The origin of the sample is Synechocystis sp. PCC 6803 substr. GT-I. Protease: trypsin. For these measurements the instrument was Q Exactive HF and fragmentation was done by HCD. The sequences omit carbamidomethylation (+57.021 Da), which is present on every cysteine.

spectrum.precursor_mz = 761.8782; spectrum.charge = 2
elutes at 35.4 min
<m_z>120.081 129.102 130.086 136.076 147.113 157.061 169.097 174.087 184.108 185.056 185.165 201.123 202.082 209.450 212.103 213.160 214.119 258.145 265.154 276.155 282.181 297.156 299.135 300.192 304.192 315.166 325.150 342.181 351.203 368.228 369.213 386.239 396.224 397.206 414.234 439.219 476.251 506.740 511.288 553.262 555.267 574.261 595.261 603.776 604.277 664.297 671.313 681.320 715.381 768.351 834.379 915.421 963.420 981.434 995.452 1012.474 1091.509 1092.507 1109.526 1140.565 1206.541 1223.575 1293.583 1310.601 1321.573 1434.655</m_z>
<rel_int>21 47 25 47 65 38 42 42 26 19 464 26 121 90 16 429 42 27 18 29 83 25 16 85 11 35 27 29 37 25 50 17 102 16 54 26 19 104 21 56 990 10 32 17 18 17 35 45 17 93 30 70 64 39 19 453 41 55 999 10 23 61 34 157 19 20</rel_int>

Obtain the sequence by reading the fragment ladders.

A precursor at m/z 761.8782 with charge 2+ means a neutral mass of 1521.742 Da.

We read the y series from the C-terminus, starting from water plus a proton (19.018):
y1 147.113: +128.095 = K
y2 276.155: +129.042 = E
y3 439.219: +163.064 = Y
y4 553.262: +114.043 = N
y5 681.320: +128.058 = Q
y6 768.351: +87.031 = S
y7 915.421: +147.070 = F
y8 1012.474: +97.053 = P
y9 1109.526: +97.052 = P
y10 1223.575: +114.049 = N
y11 1310.601: +87.026 = S
From the last y ion to the intact peptide (MH+): 212.15 = a gap, perhaps L/I + V

b ions in order from the N-terminus, measured from a proton (1.007):
b2 213.160: +212.153 = a gap, perhaps L/I + V
b3 300.192: +87.032 = S
b4 414.234: +114.042 = N
b5 511.288: +97.054 = P

So far the sequence reads [212.153 Da]SNPPFSQNYEK, with masses in place of the unread parts.

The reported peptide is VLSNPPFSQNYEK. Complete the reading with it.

212.153: VL, 212.152 by calculation
Peptide mass: 1521.746 Da (calculated).

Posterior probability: 99%
Marked peaks: y9 at 1109.526 | y9 2+ at 555.267 | a2 at 185.165 | y8 at 1012.474 | b2 at 213.160 | y11 at 1310.601 | internal SN at 202.082 | y8 2+ at 506.740 | b4-H2O at 396.224 | y6 at 768.351 | b3 at 300.192 | b3-H2O at 282.181 | y7 at 915.421 | y1 at 147.113 | y10 at 1223.575 | y4 at 553.262 | y9-NH3 at 1092.507 | b4 at 414.234 | y1-H2O at 129.102 | imm(Y) at 136.076 | y5 at 681.320 | internal SN-CO at 174.087 | y9-H2O at 1091.509 | internal PPFSQN at 671.313 | internal LSN at 315.166 | y11-NH3 at 1293.583 | internal PPF at 342.181 | y2 at 276.155 | y2-H2O at 258.145 | internal NP-CO at 184.108 | internal LS at 201.123 | y3 at 439.219 | internal LSN-H2O at 297.156 | y1-NH3 at 130.086 | y10-NH3 at 1206.541 | b5 at 511.288 | imm(F) at 120.081 | y8-NH3 at 995.452 | y10-NH3 2+ M+1 at 604.277 | y10-NH3 2+ at 603.776 | a4 at 386.239 | y5-NH3 at 664.297 | b4-NH3 at 397.206 | internal NP at 212.103 | internal SNP at 299.135 | internal PFSQN at 574.261